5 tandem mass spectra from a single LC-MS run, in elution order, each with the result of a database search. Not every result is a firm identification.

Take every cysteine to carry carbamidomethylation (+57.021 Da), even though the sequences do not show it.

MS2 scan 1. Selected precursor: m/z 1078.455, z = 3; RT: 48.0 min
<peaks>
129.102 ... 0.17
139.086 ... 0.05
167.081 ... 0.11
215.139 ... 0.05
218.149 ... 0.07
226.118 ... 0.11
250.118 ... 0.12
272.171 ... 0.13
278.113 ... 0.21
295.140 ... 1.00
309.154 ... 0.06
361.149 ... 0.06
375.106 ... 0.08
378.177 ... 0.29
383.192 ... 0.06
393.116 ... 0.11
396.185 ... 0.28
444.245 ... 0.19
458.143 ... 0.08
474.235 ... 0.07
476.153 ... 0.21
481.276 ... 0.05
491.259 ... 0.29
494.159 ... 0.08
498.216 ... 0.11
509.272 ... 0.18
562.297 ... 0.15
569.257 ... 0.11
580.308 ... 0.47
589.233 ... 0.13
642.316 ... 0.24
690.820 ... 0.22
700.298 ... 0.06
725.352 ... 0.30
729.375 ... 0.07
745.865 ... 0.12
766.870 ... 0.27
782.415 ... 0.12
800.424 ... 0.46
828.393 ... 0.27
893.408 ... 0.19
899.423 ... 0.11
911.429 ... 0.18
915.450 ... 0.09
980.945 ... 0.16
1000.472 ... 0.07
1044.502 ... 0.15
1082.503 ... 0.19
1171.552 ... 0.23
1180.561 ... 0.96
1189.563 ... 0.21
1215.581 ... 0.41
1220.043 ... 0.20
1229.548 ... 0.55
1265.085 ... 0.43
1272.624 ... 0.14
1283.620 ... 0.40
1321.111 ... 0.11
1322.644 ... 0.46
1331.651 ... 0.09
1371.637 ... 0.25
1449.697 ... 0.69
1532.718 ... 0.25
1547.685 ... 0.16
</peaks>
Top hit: S[Phospho]PQTLAPVGEDAMKT[Phospho]PS[Phospho]PAAEDAREPEAK
Reliability: 0.90
Assignments:
<peaks>
129.102 ... 0.17 [y1-H2O+]
139.086 ... 0.05 [?]
167.081 ... 0.11 [b2-H3PO4+]
215.139 ... 0.05 [internal TL]
218.149 ... 0.07 [y2+]
226.118 ... 0.11 [internal PQ]
250.118 ... 0.12 [?]
272.171 ... 0.13 [?]
278.113 ... 0.21 [?]
295.140 ... 1.00 [b3-H3PO4+]
309.154 ... 0.06 [?]
361.149 ... 0.06 [?]
375.106 ... 0.08 [b3-H2O+]
378.177 ... 0.29 [?]
383.192 ... 0.06 [internal PVGE]
393.116 ... 0.11 [b3+]
396.185 ... 0.28 [b4-H3PO4+]
444.245 ... 0.19 [y4+]
458.143 ... 0.08 [?]
474.235 ... 0.07 [?]
476.153 ... 0.21 [b4-H2O+]
481.276 ... 0.05 [?]
491.259 ... 0.29 [?]
494.159 ... 0.08 [b4+]
498.216 ... 0.11 [internal PVGED]
509.272 ... 0.18 [b5-H3PO4+]
562.297 ... 0.15 [?]
569.257 ... 0.11 [internal PVGEDA]
580.308 ... 0.47 [b6-H3PO4+]
589.233 ... 0.13 [b5-H2O+]
642.316 ... 0.24 [y12++]
690.820 ... 0.22 [?]
700.298 ... 0.06 [?]
725.352 ... 0.30 [y14-H3PO4++]
729.375 ... 0.07 [y6+]
745.865 ... 0.12 [?]
766.870 ... 0.27 [?]
782.415 ... 0.12 [y7-H2O+]
800.424 ... 0.46 [y7+]
828.393 ... 0.27 [?]
893.408 ... 0.19 [?]
899.423 ... 0.11 [?]
911.429 ... 0.18 [?]
915.450 ... 0.09 [y8+]
980.945 ... 0.16 [y18-H3PO4++]
1000.472 ... 0.07 [?]
1044.502 ... 0.15 [y9+]
1082.503 ... 0.19 [?]
1171.552 ... 0.23 [?]
1180.561 ... 0.96 [?]
1189.563 ... 0.21 [?]
1215.581 ... 0.41 [?]
1220.043 ... 0.20 [?]
1229.548 ... 0.55 [y23-H3PO4++]
1265.085 ... 0.43 [y24-H3PO4++]
1272.624 ... 0.14 [?]
1283.620 ... 0.40 [y12+]
1321.111 ... 0.11 [?]
1322.644 ... 0.46 [?]
1331.651 ... 0.09 [?]
1371.637 ... 0.25 [?]
1449.697 ... 0.69 [y14-H3PO4+]
1532.718 ... 0.25 [?]
1547.685 ... 0.16 [y14+]
</peaks>

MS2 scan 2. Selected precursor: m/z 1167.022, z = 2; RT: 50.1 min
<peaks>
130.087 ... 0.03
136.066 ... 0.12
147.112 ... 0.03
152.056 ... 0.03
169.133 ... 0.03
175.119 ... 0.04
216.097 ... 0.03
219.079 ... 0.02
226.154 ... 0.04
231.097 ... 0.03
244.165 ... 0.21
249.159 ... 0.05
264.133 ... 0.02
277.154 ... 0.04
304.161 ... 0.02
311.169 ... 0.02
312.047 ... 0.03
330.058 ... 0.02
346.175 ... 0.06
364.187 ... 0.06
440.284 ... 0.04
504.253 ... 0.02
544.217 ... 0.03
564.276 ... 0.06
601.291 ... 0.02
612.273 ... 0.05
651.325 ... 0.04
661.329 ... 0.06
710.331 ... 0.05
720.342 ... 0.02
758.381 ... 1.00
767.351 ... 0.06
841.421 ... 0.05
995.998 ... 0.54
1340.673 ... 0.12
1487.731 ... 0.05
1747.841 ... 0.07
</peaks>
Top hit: YLSMSQGAVANANST[Phospho]PPPYER
Reliability: 0.85
Alternatives: YLSMSQGAVANANS[Phospho]TPPPYER (0.10)
Assignments for the first candidate:
<peaks>
130.087 ... 0.03 [?]
136.066 ... 0.12 [?]
147.112 ... 0.03 [?]
152.056 ... 0.03 [?]
169.133 ... 0.03 [?]
175.119 ... 0.04 [y1+]
216.097 ... 0.03 [internal SQ]
219.079 ... 0.02 [internal SM]
226.154 ... 0.04 [?]
231.097 ... 0.03 [?]
244.165 ... 0.21 [?]
249.159 ... 0.05 [a2+]
264.133 ... 0.02 [?]
277.154 ... 0.04 [b2+]
304.161 ... 0.02 [y2+]
311.169 ... 0.02 [?]
312.047 ... 0.03 [?]
330.058 ... 0.02 [?]
346.175 ... 0.06 [b3-H2O+]
364.187 ... 0.06 [b3+]
440.284 ... 0.04 [?]
504.253 ... 0.02 [?]
544.217 ... 0.03 [?]
564.276 ... 0.06 [y4+]
601.291 ... 0.02 [?]
612.273 ... 0.05 [?]
651.325 ... 0.04 [?]
661.329 ... 0.06 [y5+]
710.331 ... 0.05 [?]
720.342 ... 0.02 [?]
758.381 ... 1.00 [y6+]
767.351 ... 0.06 [?]
841.421 ... 0.05 [y7-H3PO4+]
995.998 ... 0.54 [?]
1340.673 ... 0.12 [?]
1487.731 ... 0.05 [?]
1747.841 ... 0.07 [?]
</peaks>

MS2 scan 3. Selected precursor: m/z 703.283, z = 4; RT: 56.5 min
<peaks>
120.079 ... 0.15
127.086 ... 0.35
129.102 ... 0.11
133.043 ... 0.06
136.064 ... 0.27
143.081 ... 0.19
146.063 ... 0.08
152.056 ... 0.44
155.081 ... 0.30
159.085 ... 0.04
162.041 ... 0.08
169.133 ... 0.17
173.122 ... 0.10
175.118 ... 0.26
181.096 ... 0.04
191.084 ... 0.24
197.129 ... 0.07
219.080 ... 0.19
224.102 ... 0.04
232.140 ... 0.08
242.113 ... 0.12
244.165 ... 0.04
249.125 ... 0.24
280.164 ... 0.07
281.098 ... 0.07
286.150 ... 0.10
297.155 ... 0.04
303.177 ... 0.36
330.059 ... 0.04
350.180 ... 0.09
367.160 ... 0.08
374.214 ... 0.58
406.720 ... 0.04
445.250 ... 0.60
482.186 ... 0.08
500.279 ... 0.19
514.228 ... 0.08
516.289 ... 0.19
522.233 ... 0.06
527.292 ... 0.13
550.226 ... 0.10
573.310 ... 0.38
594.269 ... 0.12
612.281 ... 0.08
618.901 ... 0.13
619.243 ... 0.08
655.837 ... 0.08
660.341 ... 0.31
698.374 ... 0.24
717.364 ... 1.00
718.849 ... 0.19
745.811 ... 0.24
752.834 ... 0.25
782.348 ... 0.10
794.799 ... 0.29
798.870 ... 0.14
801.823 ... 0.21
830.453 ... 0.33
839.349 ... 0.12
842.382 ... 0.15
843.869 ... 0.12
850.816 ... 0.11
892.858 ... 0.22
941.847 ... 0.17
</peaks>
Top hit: GPPDFS[Phospho]S[Phospho]DEEREPT[Phospho]PVLGSGAAAAGR
Reliability: 0.85
Alternatives: none of these (0.15)
Assignments:
<peaks>
120.079 ... 0.15 [imm F]
127.086 ... 0.35 [a2+]
129.102 ... 0.11 [?]
133.043 ... 0.06 [?]
136.064 ... 0.27 [?]
143.081 ... 0.19 [internal AA]
146.063 ... 0.08 [?]
152.056 ... 0.44 [?]
155.081 ... 0.30 [b2+]
159.085 ... 0.04 [?]
162.041 ... 0.08 [?]
169.133 ... 0.17 [internal PV-CO]
173.122 ... 0.10 [?]
175.118 ... 0.26 [y1+]
181.096 ... 0.04 [?]
191.084 ... 0.24 [?]
197.129 ... 0.07 [internal PV]
219.080 ... 0.19 [?]
224.102 ... 0.04 [?]
232.140 ... 0.08 [y2+]
242.113 ... 0.12 [?]
244.165 ... 0.04 [?]
249.125 ... 0.24 [?]
280.164 ... 0.07 [?]
281.098 ... 0.07 [?]
286.150 ... 0.10 [y3-NH3+]
297.155 ... 0.04 [?]
303.177 ... 0.36 [y3+]
330.059 ... 0.04 [?]
350.180 ... 0.09 [y9-H2O++]
367.160 ... 0.08 [b4+]
374.214 ... 0.58 [y4+]
406.720 ... 0.04 [y10-H2O++]
445.250 ... 0.60 [y5+]
482.186 ... 0.08 [?]
500.279 ... 0.19 [?]
514.228 ... 0.08 [b5+]
516.289 ... 0.19 [y6+]
522.233 ... 0.06 [?]
527.292 ... 0.13 [?]
550.226 ... 0.10 [?]
573.310 ... 0.38 [y7+]
594.269 ... 0.12 [?]
612.281 ... 0.08 [?]
618.901 ... 0.13 [?]
619.243 ... 0.08 [?]
655.837 ... 0.08 [?]
660.341 ... 0.31 [y8+]
698.374 ... 0.24 [?]
717.364 ... 1.00 [y9+]
718.849 ... 0.19 [?]
745.811 ... 0.24 [?]
752.834 ... 0.25 [?]
782.348 ... 0.10 [?]
794.799 ... 0.29 [?]
798.870 ... 0.14 [?]
801.823 ... 0.21 [?]
830.453 ... 0.33 [y10+]
839.349 ... 0.12 [?]
842.382 ... 0.15 [?]
843.869 ... 0.12 [?]
850.816 ... 0.11 [?]
892.858 ... 0.22 [?]
941.847 ... 0.17 [b16-H3PO4++]
</peaks>

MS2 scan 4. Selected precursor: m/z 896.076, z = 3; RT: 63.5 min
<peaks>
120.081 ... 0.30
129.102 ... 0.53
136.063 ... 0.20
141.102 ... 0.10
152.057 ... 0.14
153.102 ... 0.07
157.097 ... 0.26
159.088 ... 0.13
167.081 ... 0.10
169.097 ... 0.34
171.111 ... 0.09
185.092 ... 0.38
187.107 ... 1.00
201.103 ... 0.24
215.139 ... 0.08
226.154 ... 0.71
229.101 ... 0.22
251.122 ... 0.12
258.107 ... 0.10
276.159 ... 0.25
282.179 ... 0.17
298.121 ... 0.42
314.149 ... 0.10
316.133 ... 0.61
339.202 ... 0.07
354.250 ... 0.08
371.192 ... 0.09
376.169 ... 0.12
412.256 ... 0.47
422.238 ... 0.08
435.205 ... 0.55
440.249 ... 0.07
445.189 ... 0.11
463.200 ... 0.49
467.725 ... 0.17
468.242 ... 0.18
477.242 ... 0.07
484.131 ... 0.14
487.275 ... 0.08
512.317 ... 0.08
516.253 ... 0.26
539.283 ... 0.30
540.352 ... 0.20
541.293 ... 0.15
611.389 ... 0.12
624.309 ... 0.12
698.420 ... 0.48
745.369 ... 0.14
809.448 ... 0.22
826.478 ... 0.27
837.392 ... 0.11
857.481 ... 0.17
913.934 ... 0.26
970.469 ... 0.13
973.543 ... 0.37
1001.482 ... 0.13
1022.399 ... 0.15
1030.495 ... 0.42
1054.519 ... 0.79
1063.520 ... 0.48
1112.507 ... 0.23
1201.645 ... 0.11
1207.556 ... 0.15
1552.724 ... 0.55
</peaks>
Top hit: SPMFPALGEASS[Phospho]DDDLFQSAKPKPA
Reliability: 0.55
Alternatives: SPMFPALGEAS[Phospho]SDDDLFQSAKPKPA (0.45)
Assignments for the first candidate:
<peaks>
120.081 ... 0.30 [imm F]
129.102 ... 0.53 [?]
136.063 ... 0.20 [?]
141.102 ... 0.10 [?]
152.057 ... 0.14 [?]
153.102 ... 0.07 [?]
157.097 ... 0.26 [a2+]
159.088 ... 0.13 [?]
167.081 ... 0.10 [b2-H2O+]
169.097 ... 0.34 [y2-H2O+]
171.111 ... 0.09 [internal LG]
185.092 ... 0.38 [b2+]
187.107 ... 1.00 [y2+]
201.103 ... 0.24 [?]
215.139 ... 0.08 [?]
226.154 ... 0.71 [internal KP]
229.101 ... 0.22 [internal PM]
251.122 ... 0.12 [?]
258.107 ... 0.10 [internal GEA]
276.159 ... 0.25 [?]
282.179 ... 0.17 [internal PAL]
298.121 ... 0.42 [b3-H2O+]
314.149 ... 0.10 [?]
316.133 ... 0.61 [b3+]
339.202 ... 0.07 [internal PALG]
354.250 ... 0.08 [internal KPK]
371.192 ... 0.09 [internal ALGE]
376.169 ... 0.12 [internal PMF]
412.256 ... 0.47 [y4+]
422.238 ... 0.08 [?]
435.205 ... 0.55 [a4+]
440.249 ... 0.07 [?]
445.189 ... 0.11 [b4-H2O+]
463.200 ... 0.49 [b4+]
467.725 ... 0.17 [?]
468.242 ... 0.18 [internal PALGE]
477.242 ... 0.07 [?]
484.131 ... 0.14 [?]
487.275 ... 0.08 [y9++]
512.317 ... 0.08 [?]
516.253 ... 0.26 [?]
539.283 ... 0.30 [internal PALGEA]
540.352 ... 0.20 [y5+]
541.293 ... 0.15 [?]
611.389 ... 0.12 [y6+]
624.309 ... 0.12 [?]
698.420 ... 0.48 [y7+]
745.369 ... 0.14 [?]
809.448 ... 0.22 [y8-NH3+]
826.478 ... 0.27 [y8+]
837.392 ... 0.11 [?]
857.481 ... 0.17 [?]
913.934 ... 0.26 [?]
970.469 ... 0.13 [?]
973.543 ... 0.37 [y9+]
1001.482 ... 0.13 [b10+]
1022.399 ... 0.15 [?]
1030.495 ... 0.42 [?]
1054.519 ... 0.79 [?]
1063.520 ... 0.48 [y21-H3PO4++]
1112.507 ... 0.23 [y21++]
1201.645 ... 0.11 [y11+]
1207.556 ... 0.15 [?]
1552.724 ... 0.55 [?]
</peaks>

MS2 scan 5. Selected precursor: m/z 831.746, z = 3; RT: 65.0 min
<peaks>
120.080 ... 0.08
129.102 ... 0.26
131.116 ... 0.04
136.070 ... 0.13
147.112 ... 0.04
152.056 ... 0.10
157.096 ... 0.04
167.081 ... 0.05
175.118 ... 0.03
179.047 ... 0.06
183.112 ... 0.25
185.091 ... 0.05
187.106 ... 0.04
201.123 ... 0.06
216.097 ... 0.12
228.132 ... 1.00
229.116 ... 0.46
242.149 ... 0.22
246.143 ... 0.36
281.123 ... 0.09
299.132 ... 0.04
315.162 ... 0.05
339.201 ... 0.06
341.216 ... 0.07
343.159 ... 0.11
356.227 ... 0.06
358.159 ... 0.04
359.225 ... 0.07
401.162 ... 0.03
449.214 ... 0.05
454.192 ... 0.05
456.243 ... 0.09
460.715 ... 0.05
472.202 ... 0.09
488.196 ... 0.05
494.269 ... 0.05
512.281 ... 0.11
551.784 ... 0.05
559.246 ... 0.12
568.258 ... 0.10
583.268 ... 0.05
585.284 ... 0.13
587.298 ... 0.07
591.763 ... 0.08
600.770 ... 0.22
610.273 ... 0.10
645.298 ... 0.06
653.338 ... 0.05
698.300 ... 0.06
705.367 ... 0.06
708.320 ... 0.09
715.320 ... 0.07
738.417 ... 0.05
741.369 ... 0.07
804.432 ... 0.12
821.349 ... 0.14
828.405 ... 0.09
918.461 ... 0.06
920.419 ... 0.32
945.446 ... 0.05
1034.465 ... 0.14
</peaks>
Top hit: KINSS[Phospho]PNVNTTASGVEDLNIIQV
Reliability: 0.70
Alternatives: KINS[Phospho]SPNVNTTASGVEDLNIIQV (0.20)
Assignments for the first candidate:
<peaks>
120.080 ... 0.08 [?]
129.102 ... 0.26 [?]
131.116 ... 0.04 [?]
136.070 ... 0.13 [?]
147.112 ... 0.04 [?]
152.056 ... 0.10 [?]
157.096 ... 0.04 [?]
167.081 ... 0.05 [?]
175.118 ... 0.03 [?]
179.047 ... 0.06 [?]
183.112 ... 0.25 [?]
185.091 ... 0.05 [?]
187.106 ... 0.04 [?]
201.123 ... 0.06 [?]
216.097 ... 0.12 [internal ASG]
228.132 ... 1.00 [y2-H2O+]
229.116 ... 0.46 [y2-NH3+]
242.149 ... 0.22 [?]
246.143 ... 0.36 [y2+]
281.123 ... 0.09 [?]
299.132 ... 0.04 [?]
315.162 ... 0.05 [internal INS]
339.201 ... 0.06 [b3-NH3+]
341.216 ... 0.07 [y3-H2O+]
343.159 ... 0.11 [internal DLN]
356.227 ... 0.06 [b3+]
358.159 ... 0.04 [internal EDL]
359.225 ... 0.07 [y3+]
401.162 ... 0.03 [internal GVED]
449.214 ... 0.05 [?]
454.192 ... 0.05 [?]
456.243 ... 0.09 [internal DLNI]
460.715 ... 0.05 [b8++]
472.202 ... 0.09 [internal EDLN]
488.196 ... 0.05 [?]
494.269 ... 0.05 [?]
512.281 ... 0.11 [b5-H3PO4+]
551.784 ... 0.05 [?]
559.246 ... 0.12 [b10-H2O++]
568.258 ... 0.10 [b10++]
583.268 ... 0.05 [?]
585.284 ... 0.13 [?]
587.298 ... 0.07 [?]
591.763 ... 0.08 [?]
600.770 ... 0.22 [?]
610.273 ... 0.10 [b11-NH3++]
645.298 ... 0.06 [b12-H2O++]
653.338 ... 0.05 [?]
698.300 ... 0.06 [?]
705.367 ... 0.06 [?]
708.320 ... 0.09 [?]
715.320 ... 0.07 [?]
738.417 ... 0.05 [?]
741.369 ... 0.07 [?]
804.432 ... 0.12 [?]
821.349 ... 0.14 [b7+]
828.405 ... 0.09 [?]
918.461 ... 0.06 [?]
920.419 ... 0.32 [b8+]
945.446 ... 0.05 [?]
1034.465 ... 0.14 [b9+]
</peaks>

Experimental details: Sample species: Homo sapiens. Sample details: material: cancer cell line. Proteins were cut into peptides with trypsin. Mass spectrometer: Q Exactive Plus.